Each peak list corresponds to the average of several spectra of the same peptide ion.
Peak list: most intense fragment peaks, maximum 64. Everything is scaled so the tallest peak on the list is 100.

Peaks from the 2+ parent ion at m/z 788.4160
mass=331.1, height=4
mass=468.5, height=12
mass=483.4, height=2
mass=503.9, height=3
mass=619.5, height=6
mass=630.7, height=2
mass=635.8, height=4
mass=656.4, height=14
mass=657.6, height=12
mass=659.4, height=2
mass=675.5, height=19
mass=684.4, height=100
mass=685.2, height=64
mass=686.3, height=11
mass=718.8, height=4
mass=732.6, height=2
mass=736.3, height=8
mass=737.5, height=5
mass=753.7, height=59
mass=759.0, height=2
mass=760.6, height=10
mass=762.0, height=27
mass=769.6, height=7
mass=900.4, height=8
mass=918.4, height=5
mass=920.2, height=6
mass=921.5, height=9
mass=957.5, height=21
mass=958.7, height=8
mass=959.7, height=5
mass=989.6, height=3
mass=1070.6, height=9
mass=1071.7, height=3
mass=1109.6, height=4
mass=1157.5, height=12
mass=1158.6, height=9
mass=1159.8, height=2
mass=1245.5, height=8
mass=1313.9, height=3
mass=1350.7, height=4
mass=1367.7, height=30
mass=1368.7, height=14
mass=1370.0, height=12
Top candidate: AHPLSLGMLGMHGVR, probability 99%
Elemental formula: C68H114N22O17S2; Calculated mass: 1574.8174 Da; Share of listed intensity explained: 52%; Bonds covered: 10 of 14; Organism: Escherichia coli; Order not fixed by the main ion series: A1-H2, G10-M11, G13-R15
Peak labels: 331.1 is y3; 468.5 is y4; 619.5 is b6; 635.8 is y12^2; 656.4 is y6; 659.4 is b7-NH3; 675.5 is y13-H2O^2; 684.4 is y13^2; 769.6 is y7; 900.4 is y8; 957.5 is y9; 1070.6 is y10; 1071.7 is y10 13C; 1157.5 is y11; 1158.6 is y11 13C; 1245.5 is b12; 1350.7 is y13-NH3; 1367.7 is y13; 1368.7 is y13 13C

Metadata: Derived from Escherichia coli. Ions fragmented via CID. Low-resolution MS/MS; allow 0.5 m/z on fragment masses.